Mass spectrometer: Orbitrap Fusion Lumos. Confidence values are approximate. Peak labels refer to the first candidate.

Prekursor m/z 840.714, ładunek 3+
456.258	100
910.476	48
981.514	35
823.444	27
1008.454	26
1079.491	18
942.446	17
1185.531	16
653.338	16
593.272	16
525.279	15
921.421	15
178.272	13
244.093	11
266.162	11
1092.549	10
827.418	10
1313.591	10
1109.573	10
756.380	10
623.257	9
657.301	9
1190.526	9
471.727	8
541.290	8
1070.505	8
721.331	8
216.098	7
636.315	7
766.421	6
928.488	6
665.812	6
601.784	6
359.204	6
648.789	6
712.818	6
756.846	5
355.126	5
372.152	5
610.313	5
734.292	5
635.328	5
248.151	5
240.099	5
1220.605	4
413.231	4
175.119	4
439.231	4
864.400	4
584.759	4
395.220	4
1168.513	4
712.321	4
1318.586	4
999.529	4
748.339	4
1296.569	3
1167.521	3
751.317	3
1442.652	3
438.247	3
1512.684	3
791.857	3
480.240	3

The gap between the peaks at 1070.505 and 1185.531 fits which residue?
With a residue mass of 115.027, aspartate (D) matches the gap of 115.026.

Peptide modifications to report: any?
Yes. What should be reported: phosphorylation on S18.

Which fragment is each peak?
[(175.119, "y1 +R"), (359.204, "y3 +PS"), (456.258, "y4 +P"), (623.257, "y5 +S(ph)"), (751.317, "y6 +Q"), (864.400, "y7 +L"), (921.421, "y8 +G"), (1008.454, "y9 +S"), (1079.491, "y10 +A"), (266.162, "b2 +HK"), (413.231, "b3 +F"), (541.290, "b4 +Q"), (756.380, "b6 +SQ"), (827.418, "b7 +A"), (942.446, "b8 +D"), (471.727, "b8++"), (1070.505, "b9 +Q"), (1185.531, "b10 +D"), (593.272, "b10++"), (1313.591, "b11 +Q"), (657.301, "b11++"), (721.331, "b12++ +Q"), (1512.684, "b13 +A"), (756.846, "b13++"), (438.247, "y4-H2O"), (439.231, "y4-NH3"), (525.279, "y5-H3PO4"), (653.338, "y6-H3PO4"), (734.292, "y6-NH3"), (766.421, "y7-H3PO4"), (823.444, "y8-H3PO4"), (910.476, "y9-H3PO4"), (981.514, "y10-H3PO4"), (1109.573, "y11-H3PO4"), (1190.526, "y11-NH3"), (1318.586, "y12-NH3"), (248.151, "b2-H2O"), (395.220, "b3-H2O"), (610.313, "b5-H2O"), (1167.521, "b10-H2O"), (1168.513, "b10-NH3"), (584.759, "b10-NH3++"), (1296.569, "b11-NH3"), (648.789, "b11-NH3++"), (712.321, "b12-H2O++"), (712.818, "b12-NH3++"), (748.339, "b13-NH3++"), (791.857, "b14-NH3++"), (216.098, "int. QS"), (244.093, "int. DQ"), (372.152, "int. QDQ")]

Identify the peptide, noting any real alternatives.
HKFQSQADQDQQASGLQS(ph)PPSR
Estimated confidence: 0.99